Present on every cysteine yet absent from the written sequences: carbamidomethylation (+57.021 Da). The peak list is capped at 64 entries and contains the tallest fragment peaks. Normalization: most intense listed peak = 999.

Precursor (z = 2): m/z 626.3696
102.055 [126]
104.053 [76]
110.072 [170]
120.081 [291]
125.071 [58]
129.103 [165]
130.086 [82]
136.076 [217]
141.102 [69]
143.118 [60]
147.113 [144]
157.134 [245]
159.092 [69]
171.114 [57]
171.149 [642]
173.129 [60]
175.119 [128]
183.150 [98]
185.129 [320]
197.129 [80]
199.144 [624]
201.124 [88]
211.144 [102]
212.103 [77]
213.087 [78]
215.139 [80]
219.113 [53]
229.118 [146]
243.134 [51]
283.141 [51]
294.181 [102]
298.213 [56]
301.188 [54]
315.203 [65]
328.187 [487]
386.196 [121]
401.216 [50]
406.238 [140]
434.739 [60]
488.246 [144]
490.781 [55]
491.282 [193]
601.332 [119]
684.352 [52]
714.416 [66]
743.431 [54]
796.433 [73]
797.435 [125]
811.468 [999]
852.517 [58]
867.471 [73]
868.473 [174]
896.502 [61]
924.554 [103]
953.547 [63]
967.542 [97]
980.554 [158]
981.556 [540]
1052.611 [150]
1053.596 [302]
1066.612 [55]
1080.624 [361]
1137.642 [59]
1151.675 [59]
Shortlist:
* VVELPLLSPER	confident
PTMs: none
Matched intensity: 40%
Cleavages seen: 8 of 10
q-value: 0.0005
Precursor neutral mass: 1250.725 Da
Specificity: one end was not made by the enzyme
Stretches of unproven order: P9-E10
Fragment annotation: Imm-E = 102.06, a(2) = 171.15, y(1) = 175.12, b(2) = 199.14, b(3) = 328.19, y(3) = 401.22, y(7)++ = 406.24, y(4) = 488.25, y(5) = 601.33, y(6) = 714.42, y(7) = 811.47, y(8) = 924.55, y(9) = 1053.60

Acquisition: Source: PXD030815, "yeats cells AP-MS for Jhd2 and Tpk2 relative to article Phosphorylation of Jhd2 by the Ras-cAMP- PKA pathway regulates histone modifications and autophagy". The sample was prepared from Saccharomyces cerevisiae. Sample conditions: material: affinity-purified protein complexes from cell lysate; medium: YPD rich medium; time: grown to OD600 1.0; extract: anti-FLAG or IgG bead affinity purification, on-bead trypsin digest. Proteolytic enzyme: trypsin. Instrument: Q Exactive HF, HCD.